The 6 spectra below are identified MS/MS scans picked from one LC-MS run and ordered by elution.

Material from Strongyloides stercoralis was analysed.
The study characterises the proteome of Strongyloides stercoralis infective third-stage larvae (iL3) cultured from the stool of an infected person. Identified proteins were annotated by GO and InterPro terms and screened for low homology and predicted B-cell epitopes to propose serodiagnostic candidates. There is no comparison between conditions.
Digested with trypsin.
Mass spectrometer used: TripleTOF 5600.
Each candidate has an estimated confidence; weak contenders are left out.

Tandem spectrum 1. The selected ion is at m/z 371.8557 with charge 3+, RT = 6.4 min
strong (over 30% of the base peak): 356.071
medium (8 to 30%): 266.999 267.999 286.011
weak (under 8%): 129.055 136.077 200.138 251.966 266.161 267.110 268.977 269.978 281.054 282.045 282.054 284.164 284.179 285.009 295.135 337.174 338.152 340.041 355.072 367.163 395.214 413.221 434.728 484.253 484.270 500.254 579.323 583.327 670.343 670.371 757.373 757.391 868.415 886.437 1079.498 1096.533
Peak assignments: y2 +HK 284.18, y3 +E 413.22, y4 +A 484.25, y5 +V 583.33, y6 +S 670.34, y7 +S 757.39, y8 +E 886.44, y9²⁺ +L 500.25, y2-H2O 266.16, y3-H2O 395.21, y8-H2O 868.42, a2 200.14
Ranking:
1. NLESSVAEHK [fairly confident, 90%]
Residues whose order the peaks leave open: H9-K10

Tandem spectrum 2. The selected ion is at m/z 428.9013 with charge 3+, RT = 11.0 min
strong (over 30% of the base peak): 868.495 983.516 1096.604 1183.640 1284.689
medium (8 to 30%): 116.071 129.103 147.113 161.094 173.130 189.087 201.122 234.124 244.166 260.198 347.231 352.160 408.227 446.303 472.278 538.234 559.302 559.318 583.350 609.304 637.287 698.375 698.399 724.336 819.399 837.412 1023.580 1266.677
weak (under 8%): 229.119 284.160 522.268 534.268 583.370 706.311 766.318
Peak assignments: y1 +K 147.11, y2 +I 260.20, y3 +S 347.23, y4 +V 446.30, y5 +H 583.35, y6 +D 698.38, y8 +GI 868.50, y9 +D 983.52, y10 +I 1096.60, y11 +S 1183.64, b2 +TS 189.09, y1-H2O 129.10, b3-H2O 284.16, a2 161.09, parent 1284.69, int. SI-CO 173.13, int. SI 201.12, int. ID 229.12, int. DHV 352.16
Ranking:
1. TSIDGIDHVSIK [confident, 99%]
Residues whose order the peaks leave open: G5-I6

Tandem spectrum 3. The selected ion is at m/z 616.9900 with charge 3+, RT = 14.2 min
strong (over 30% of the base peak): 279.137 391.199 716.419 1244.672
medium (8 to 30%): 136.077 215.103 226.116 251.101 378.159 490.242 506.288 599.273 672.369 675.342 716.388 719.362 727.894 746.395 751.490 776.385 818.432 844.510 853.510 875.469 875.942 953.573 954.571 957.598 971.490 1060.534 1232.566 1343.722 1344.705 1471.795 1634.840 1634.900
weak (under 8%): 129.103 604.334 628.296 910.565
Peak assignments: y6 716.42, y7 +K 844.51, y8 +L 957.60, y11 +GDD 1244.67, y12 +V 1343.72, y12²⁺ 672.37, y13 +Q 1471.80, y14 +Y 1634.84, b2 +VD 215.10, b3 +Y 378.16, y13-NH3²⁺ 727.89, int. YQV 391.20, Y immonium 136.08
Ranking:
1. VDYQVGDDLKPIMVTR [fairly confident, 90%]
Residues whose order the peaks leave open: V1-D2, G6-D8, P11-R16

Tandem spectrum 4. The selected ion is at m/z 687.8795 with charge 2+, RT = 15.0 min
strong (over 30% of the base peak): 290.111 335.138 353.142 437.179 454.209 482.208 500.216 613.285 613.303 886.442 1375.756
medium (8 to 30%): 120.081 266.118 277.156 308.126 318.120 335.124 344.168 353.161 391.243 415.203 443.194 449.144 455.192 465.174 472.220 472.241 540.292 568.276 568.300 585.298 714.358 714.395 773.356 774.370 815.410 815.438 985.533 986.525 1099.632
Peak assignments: y6 773.36, y7 +L 886.44, y8 +V 985.53, b2 +YI 277.16, F immonium 120.08
Ranking:
1. YIIVLFEHQGR [fairly confident, 90%]
Residues whose order the peaks leave open: Y1-I2, F6-R11

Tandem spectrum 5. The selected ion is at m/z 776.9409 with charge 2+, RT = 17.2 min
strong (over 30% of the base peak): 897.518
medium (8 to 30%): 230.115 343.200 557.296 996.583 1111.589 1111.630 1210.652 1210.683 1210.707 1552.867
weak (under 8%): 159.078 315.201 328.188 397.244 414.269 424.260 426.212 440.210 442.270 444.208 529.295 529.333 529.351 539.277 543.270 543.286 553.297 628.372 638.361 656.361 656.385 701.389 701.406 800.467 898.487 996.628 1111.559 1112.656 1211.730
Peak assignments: y5 529.35, y7 +GD 701.39, y8 +V 800.47, y9 +P 897.52, y10 +V 996.58, y11 +D 1111.63, y12 +V 1210.68, b2 +TG 159.08, b3 +A 230.12, b4 +I 343.20, b5 +V 442.27, b6 +D 557.30, b7 +V 656.36, b5-H2O 424.26, b6-H2O 539.28, b7-H2O 638.36, a7 628.37, int. IVD 328.19
Ranking:
1. TGAIVDVPVGDALLGR [confident, 99%]
Residues whose order the peaks leave open: T1-G2, G10-D11, A12-R16

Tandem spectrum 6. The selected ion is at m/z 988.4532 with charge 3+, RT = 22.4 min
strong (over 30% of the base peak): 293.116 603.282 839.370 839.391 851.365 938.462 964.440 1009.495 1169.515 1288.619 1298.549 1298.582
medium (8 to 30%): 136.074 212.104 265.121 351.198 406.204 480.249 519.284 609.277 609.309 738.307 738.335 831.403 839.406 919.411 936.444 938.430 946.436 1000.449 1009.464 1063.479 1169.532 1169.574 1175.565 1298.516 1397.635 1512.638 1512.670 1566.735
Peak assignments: y3 +GFK 351.20, y4 +E 480.25, y5 +E 609.28, y6 +E 738.34, y7 +T 839.37, y8 +V 938.46, y9 +A 1009.50, y10 +C[Carbamidomethyl] 1169.52, y11 +E 1298.55, y12 +V 1397.64, y13 +D 1512.64, y17²⁺ 1000.45, b2 +YE 293.12, b3 +L 406.20, b4 +I 519.28, b7 +DC[Carbamidomethyl]G 851.37, b8 +L 964.44, b11 +PNL 1288.62, b13 +YD 1566.74, b8-H2O 946.44, a2 265.12, int. PN 212.10, int. PNLYD 603.28, Y immonium 136.07
Ranking:
1. YELIDC[Carbamidomethyl]GLPNLYDVEC[Carbamidomethyl]AVTEEEGFK [confident, 99%]
Residues whose order the peaks leave open: Y1-E2, D5-G7, P9-L11, G23-K25